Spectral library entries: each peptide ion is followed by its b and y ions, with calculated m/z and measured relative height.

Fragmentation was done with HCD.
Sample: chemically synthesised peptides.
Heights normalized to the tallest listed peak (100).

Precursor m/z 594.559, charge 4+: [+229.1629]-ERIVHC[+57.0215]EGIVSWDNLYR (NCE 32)
1052.516 : 6.0 y(8); 953.448 : 29.0 y(7); 905.959 : 2.0 b(13)++; 866.416 : 16.0 y(6); 864.525 : 2.0 b(5); 755.406 : 5.0 b(11)++
727.466 : 2.0 b(4); 711.890 : 13.0 b(10)++; 680.336 : 28.0 y(5); 662.356 : 40.0 b(9)++; 605.814 : 100.0 b(8)++; 577.303 : 18.0 b(7)++
565.309 : 19.0 y(4); 515.314 : 1.0 b(2); 512.782 : 4.0 b(6)++; 451.266 : 4.0 y(3); 432.766 : 7.0 b(5)++; 404.212 : 11.0 b(8)+++
338.182 : 6.0 y(2); 175.119 : 7.0 y(1)

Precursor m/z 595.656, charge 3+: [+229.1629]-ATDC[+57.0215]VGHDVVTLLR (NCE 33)
1009.579 : 32.0 y(9); 952.557 : 16.0 y(8); 833.402 : 69.0 b(6); 815.499 : 100.0 y(7); 805.924 : 2.0 b(13)++; 776.381 : 29.0 b(5)
749.382 : 2.0 b(12)++; 742.880 : 2.0 y(13)++; 700.472 : 52.0 y(6); 692.840 : 5.0 b(11)++; 677.313 : 57.0 b(4); 642.316 : 14.0 b(10)++
634.843 : 8.0 y(11)++; 601.403 : 40.0 y(5); 592.782 : 31.0 b(9)++; 543.248 : 97.0 b(8)++; 517.282 : 41.0 b(3); 505.293 : 10.0 y(9)++
502.335 : 21.0 y(4); 485.734 : 20.0 b(7)++; 476.782 : 33.0 y(8)++; 402.255 : 5.0 b(2); 401.287 : 4.0 y(3); 301.207 : 5.0 b(1)
288.203 : 3.0 y(2); 175.119 : 26.0 y(1)

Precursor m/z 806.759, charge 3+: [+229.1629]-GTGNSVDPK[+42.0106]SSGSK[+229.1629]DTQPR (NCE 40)
1558.839 : 5.0 y(12); 1461.786 : 1.0 y(11); 1291.680 : 10.0 y(10); 1204.648 : 5.0 y(9); 1127.589 : 2.0 b(9); 1122.579 : 2.0 b(18)++
1117.616 : 4.0 y(8); 1074.053 : 1.0 b(17)++; 1060.595 : 2.0 y(7); 1010.023 : 1.0 b(16)++; 973.563 : 2.0 y(6); 959.500 : 10.0 b(15)++
930.487 : 1.0 y(15)++; 860.431 : 97.0 b(7); 837.436 : 3.0 y(13)++; 779.923 : 100.0 y(12)++; 745.404 : 14.0 b(6); 731.397 : 5.0 y(11)++
646.336 : 36.0 b(5); 616.305 : 6.0 y(5); 602.828 : 4.0 y(9)++; 559.304 : 26.0 b(4); 530.801 : 1.0 y(7)++; 501.278 : 77.0 y(4)
445.261 : 8.0 b(3); 400.230 : 6.0 y(3); 388.239 : 10.0 b(2); 287.192 : 9.0 b(1); 272.172 : 21.0 y(2); 175.119 : 9.0 y(1)

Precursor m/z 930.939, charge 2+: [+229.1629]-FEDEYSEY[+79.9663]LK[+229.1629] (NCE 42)
1129.489 : 16.0 b(7); 1000.446 : 12.0 b(6); 948.464 : 7.0 y(5); 913.414 : 21.0 b(5); 861.432 : 2.0 y(4); 750.351 : 45.0 b(4)
732.389 : 11.0 y(3); 621.308 : 100.0 b(3); 506.281 : 29.0 b(2); 489.360 : 25.0 y(2); 377.239 : 33.0 b(1); 376.276 : 81.0 y(1)

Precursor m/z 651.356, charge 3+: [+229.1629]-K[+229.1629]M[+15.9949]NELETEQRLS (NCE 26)
1104.553 : 4.0 y(9); 975.511 : 15.0 y(8); 867.466 : 14.0 b(10)++; 862.427 : 18.0 y(7); 789.416 : 10.0 b(9)++; 733.384 : 25.0 y(6)
725.387 : 100.0 b(8)++; 660.865 : 18.0 b(7)++; 632.336 : 12.0 y(5); 610.341 : 54.0 b(6)++; 545.820 : 23.0 b(5)++; 503.294 : 95.0 y(4)
489.278 : 47.0 b(4)++; 424.757 : 8.0 b(3)++; 375.235 : 5.0 y(3); 367.735 : 8.0 b(2)++; 294.218 : 13.0 b(1)++; 219.134 : 10.0 y(2)
106.050 : 4.0 y(1)

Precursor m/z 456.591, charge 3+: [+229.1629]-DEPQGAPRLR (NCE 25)
827.410 : 4.0 b(6); 756.373 : 14.0 b(5); 699.351 : 5.0 b(4); 669.415 : 10.0 y(6); 597.327 : 16.0 b(9)++; 571.292 : 6.0 b(3)
541.357 : 12.0 y(4); 540.785 : 15.0 b(8)++; 512.288 : 33.0 y(9)++; 474.240 : 86.0 b(2); 447.767 : 100.0 y(8)++; 345.197 : 22.0 b(1)
335.211 : 6.0 y(6)++; 306.701 : 3.0 y(5)++; 288.203 : 4.0 y(2); 271.182 : 7.0 y(4)++; 175.119 : 22.0 y(1)

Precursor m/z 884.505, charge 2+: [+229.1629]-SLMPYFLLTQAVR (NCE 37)
1593.891 : 4.0 b(12); 1494.823 : 2.0 b(11); 1451.808 : 14.0 y(12); 1423.786 : 1.0 b(10); 1338.724 : 27.0 y(11); 1295.727 : 4.0 b(9)
1207.683 : 100.0 y(10); 1194.679 : 7.0 b(8); 1110.631 : 8.0 y(9); 1081.595 : 19.0 b(7); 968.511 : 31.0 b(6); 947.567 : 12.0 y(8)
821.443 : 26.0 b(5); 800.499 : 9.0 y(7); 687.415 : 8.0 y(6); 658.380 : 3.0 b(4); 574.331 : 7.0 y(5); 561.327 : 84.0 b(3)
473.283 : 5.0 y(4); 430.286 : 99.0 b(2); 345.224 : 5.0 y(3); 317.202 : 63.0 b(1); 274.187 : 4.0 y(2); 175.119 : 31.0 y(1)

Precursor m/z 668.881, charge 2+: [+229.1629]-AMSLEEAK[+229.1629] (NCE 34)
1036.555 : 80.0 y(7); 961.486 : 50.0 b(7); 905.514 : 90.0 y(6); 890.449 : 100.0 b(6); 818.482 : 40.0 y(5); 761.406 : 80.0 b(5)
705.398 : 80.0 y(4); 632.364 : 50.0 b(4); 576.355 : 80.0 y(3); 519.280 : 70.0 b(3); 447.313 : 90.0 y(2); 432.248 : 90.0 b(2)
376.276 : 70.0 y(1); 301.207 : 100.0 b(1)

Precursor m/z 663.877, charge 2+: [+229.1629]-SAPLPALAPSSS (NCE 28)
950.587 : 100.0 b(8); 879.550 : 28.0 b(7); 766.466 : 30.0 b(6); 729.378 : 4.0 y(8); 598.376 : 24.0 b(4); 561.288 : 2.0 y(6)
448.204 : 16.0 y(5); 388.239 : 6.0 b(2); 377.167 : 93.0 y(4); 280.114 : 4.0 y(3); 193.082 : 3.0 y(2)